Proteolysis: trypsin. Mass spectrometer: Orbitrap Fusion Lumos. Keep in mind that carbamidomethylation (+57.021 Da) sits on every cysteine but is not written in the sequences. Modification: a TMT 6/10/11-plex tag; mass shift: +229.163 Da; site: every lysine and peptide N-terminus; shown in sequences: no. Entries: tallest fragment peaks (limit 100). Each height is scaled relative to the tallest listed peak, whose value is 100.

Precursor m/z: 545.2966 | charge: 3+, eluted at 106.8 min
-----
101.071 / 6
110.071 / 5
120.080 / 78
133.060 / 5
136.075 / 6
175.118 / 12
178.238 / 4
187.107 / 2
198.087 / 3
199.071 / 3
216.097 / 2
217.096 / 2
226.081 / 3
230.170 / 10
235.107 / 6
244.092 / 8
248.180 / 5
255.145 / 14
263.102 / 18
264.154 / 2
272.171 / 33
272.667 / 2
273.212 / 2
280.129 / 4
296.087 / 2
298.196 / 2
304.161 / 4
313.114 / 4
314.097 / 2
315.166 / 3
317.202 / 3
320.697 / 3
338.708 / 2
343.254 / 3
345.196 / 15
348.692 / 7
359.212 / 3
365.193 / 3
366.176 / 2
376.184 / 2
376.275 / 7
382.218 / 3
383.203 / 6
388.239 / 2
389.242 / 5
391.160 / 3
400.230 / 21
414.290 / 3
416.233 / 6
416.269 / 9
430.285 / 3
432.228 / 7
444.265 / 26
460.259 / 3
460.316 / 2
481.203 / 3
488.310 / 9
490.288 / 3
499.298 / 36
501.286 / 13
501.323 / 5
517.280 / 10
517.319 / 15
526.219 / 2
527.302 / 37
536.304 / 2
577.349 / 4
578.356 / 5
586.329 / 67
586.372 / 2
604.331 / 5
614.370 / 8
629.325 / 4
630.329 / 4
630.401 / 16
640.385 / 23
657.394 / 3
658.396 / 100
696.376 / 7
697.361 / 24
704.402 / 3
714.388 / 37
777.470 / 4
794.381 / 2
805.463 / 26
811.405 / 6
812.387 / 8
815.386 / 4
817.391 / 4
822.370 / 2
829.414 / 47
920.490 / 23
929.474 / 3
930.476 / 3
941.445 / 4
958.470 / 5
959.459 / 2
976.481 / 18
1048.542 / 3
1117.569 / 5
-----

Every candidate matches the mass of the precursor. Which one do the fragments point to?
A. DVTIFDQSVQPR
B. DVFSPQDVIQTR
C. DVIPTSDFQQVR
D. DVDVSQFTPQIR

Option: A; peptide: DVTIFDQSVQPR.

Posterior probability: 99%
Interpreted peaks:
imm(Q) 101.071
imm(F) 120.080
y1 175.118
int. SV 187.107
int. QS-H2O 198.087
int. QS 216.097
whole tag 230.170
int. FD-CO 235.107
int. DQ 244.092
y2-NH3 255.145
int. FD 263.102
y2 272.171
int. QSV 315.166
a1 317.202
b1 345.196
y6-H2O^2+ 348.692
int. IFD 376.184
y3-H2O 382.218
y3-NH3 383.203
int. FDQ 391.160
y3 400.230
a2 416.269
b2 444.265
y4 499.298
a3 517.319
b3-H2O 527.302
y5 586.329
a4 630.401
b4-H2O 640.385
b4 658.396
y6-H2O 696.376
y6-NH3 697.361
y6 714.388
a5 777.470
b5 805.463
y7-H2O 811.405
y7-NH3 812.387
y7 829.414
b6 920.490
y8-H2O 958.470
y8-NH3 959.459
y8 976.481
b7 1048.542
b8-H2O 1117.569